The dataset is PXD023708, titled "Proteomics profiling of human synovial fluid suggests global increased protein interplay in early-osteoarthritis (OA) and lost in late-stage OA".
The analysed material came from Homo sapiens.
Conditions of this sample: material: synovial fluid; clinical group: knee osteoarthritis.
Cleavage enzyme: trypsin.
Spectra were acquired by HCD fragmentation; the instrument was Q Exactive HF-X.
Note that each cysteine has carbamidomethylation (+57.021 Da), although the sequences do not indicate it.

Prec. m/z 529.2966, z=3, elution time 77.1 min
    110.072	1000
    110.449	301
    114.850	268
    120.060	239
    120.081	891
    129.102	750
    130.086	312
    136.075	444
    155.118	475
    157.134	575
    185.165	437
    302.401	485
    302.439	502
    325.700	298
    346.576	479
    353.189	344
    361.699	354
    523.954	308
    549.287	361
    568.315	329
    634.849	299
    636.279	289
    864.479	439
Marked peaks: 864.479 (y7), 634.849 (y11++), 155.118 (b1), 361.699 (b6++), 549.287 (b9++), 129.102 (y1-H2O), 130.086 (y1-NH3), 568.315 (b5-NH3), 353.189 (b6-NH3++), 110.072 (Imm-H), 120.081 (Imm-F), 136.075 (Imm-Y)
Top hit: [+26.0157]-KYPVAHFIDQTLK
Chance of being right: 35%
Other contenders: something unlisted [65%]